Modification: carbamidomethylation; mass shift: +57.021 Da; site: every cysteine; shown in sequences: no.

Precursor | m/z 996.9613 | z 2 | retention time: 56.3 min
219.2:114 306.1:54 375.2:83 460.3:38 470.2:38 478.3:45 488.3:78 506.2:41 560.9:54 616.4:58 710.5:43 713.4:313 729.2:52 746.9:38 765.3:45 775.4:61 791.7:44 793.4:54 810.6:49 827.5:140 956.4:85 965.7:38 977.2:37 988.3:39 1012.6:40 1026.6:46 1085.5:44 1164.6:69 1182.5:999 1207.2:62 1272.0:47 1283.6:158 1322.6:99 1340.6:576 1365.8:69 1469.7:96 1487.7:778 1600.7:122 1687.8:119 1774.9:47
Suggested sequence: M(ox)ASSIFGTPEENPPSWAR (confidence 0.99)
PTMs: oxidation on M1
Molecular formula: C87H129N23O29S
Share of listed intensity explained: 83%
Bond coverage: 12 of 17
From protein: Jupiter microtubule associated homolog 1 (JPT1, A0A6J0UMN9)
Organism: Pogona vitticeps
Precursor neutral mass: 1991.908 Da
Order not fixed by the main ion series: M1-A2, P14-R18
Marked peaks: 1182.5 = y10+ | 1487.7 = y13+ | 1340.6 = y12+ | 713.4 = y6+ | 1283.6 = y11+ | 827.5 = y7+ | 1600.7 = y14+ | 1687.8 = y15+ | 219.2 = b2+ | 1322.6 = y12-H2O+ | 1469.7 = y13-H2O+ | 956.4 = y8+ | 375.2 = b4-H2O+ | 488.3 = b5-H2O+ | 1164.6 = y10-H2O+ | 616.4 = y5+ | 306.1 = b3+ | 793.4 = b8-H2O+ | 1774.9 = y16+ | 478.3 = a5+ | 1085.5 = y9+ | 506.2 = b5+

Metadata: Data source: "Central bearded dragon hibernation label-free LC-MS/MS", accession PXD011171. organism=Pogona vitticeps. Digestion: trypsin. Acquired on Orbitrap Fusion Lumos. Fragment tolerance: 0.5 m/z.